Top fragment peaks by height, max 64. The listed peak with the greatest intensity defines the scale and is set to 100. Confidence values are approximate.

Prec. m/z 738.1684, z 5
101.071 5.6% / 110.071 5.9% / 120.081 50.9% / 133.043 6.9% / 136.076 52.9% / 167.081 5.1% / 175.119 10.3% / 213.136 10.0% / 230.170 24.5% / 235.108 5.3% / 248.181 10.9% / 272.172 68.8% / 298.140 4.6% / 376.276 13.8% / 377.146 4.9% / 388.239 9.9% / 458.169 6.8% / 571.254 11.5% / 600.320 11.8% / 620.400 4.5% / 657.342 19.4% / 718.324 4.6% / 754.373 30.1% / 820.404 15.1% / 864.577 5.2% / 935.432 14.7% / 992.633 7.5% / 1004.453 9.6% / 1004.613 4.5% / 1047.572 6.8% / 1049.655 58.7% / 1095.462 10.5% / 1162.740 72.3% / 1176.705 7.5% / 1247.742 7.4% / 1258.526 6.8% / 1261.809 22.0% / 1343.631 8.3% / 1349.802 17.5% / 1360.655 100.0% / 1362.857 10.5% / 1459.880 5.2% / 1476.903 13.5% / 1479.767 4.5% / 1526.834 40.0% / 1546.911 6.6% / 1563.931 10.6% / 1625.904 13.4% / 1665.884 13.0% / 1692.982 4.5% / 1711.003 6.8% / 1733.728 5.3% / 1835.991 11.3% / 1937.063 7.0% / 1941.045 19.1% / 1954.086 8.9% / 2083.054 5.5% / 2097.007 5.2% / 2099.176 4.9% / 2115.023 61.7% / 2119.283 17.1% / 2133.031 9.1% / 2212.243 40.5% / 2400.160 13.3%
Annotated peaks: immonium Q 101.071; immonium F 120.081; immonium C(cam) 133.043; immonium Y 136.076; intact tag 230.170; int FS 235.108; y1 376.276; int FDN 377.146; b2 388.239; b4 600.320; b5 657.342; b6 820.404; y3 864.577; b7 935.432; y4 992.633; y5 1049.655; b8 1095.462; y6 1162.740; b9 1258.526; y7 1261.809; y8 1362.857; y9-NH3 1459.880; y9 1476.903; y10-NH3 1546.911; y10 1563.931; y11-H2O 1692.982; y11 1711.003; b13 1733.728; y14-NH3 1937.063; y14 1954.086
Candidates:
  (+229.16)-ASPDGYDC(+57.02)YFDNVGGEFSNTVIGQMK(+229.16)K(+229.16) - 99%
Molecular formula: C154[13C]12H251N36[15N]3O51S2 | Theoretical neutral mass: 3685.8001 Da | Precursor mass error: +1.5 ppm | Share of listed intensity explained: 46% | Bonds covered: 18 of 26 | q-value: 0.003 | From protein: Prostaglandin reductase 1 (PTGR1, Q14914) | Residues: 206-232 | Protein's organism: Homo sapiens | Neutral mass: 3685.806 Da

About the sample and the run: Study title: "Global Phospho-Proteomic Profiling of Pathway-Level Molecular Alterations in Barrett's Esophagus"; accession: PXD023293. Sample species: Homo sapiens. Experimental condition: material: esophageal biopsy; multiplexed: Barrett's esophagus, paired adjacent normal and non-Barrett's control biopsies. Digestion: trypsin. Data were collected on Q Exactive HF-X. Where isotope peaks gave a fragment's charge, it was converted to its singly charged m/z.